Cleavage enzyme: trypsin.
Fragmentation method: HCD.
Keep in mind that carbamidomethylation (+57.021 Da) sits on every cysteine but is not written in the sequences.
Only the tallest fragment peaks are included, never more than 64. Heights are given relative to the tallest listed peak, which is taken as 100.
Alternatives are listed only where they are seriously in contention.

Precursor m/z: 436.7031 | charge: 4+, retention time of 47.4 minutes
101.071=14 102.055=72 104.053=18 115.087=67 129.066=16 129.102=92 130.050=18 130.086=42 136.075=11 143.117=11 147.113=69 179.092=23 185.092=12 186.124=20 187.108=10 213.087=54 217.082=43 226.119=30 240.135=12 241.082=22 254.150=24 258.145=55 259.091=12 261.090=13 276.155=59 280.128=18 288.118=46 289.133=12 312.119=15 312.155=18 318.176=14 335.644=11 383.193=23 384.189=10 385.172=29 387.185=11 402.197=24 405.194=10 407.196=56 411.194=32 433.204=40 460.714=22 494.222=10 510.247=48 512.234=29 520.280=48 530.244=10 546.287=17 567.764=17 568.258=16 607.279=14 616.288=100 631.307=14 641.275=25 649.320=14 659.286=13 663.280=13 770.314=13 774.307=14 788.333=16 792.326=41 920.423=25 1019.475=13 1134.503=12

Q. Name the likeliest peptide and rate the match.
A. TDAPQPDVKEEEEEK
Chance of being right: 99%

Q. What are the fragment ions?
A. y1 = 147.113, y2 = 276.155, y3 = 405.194, y5 = 663.280, y6 = 792.326, y7 = 920.423, y7++ = 460.714, y8++ = 510.247, y9++ = 567.764, y10++ = 616.288, y10+++ = 411.194, b2 = 217.082, b3 = 288.118, b4 = 385.172, y1-H2O = 129.102, y1-NH3 = 130.086, y2-H2O = 258.145, y3-H2O = 387.185, y6-H2O = 774.307, y10-H2O++ = 607.279, int. PD-CO = 185.092, int. PD = 213.087, int. PQ = 226.119, int. EE-H2O = 241.082, int. EE = 259.091, int. PDV = 312.155, Imm-Q = 101.071, Imm-E = 102.055

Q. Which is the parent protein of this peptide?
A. Calnexin (CANX, P27824), residues 517 to 531.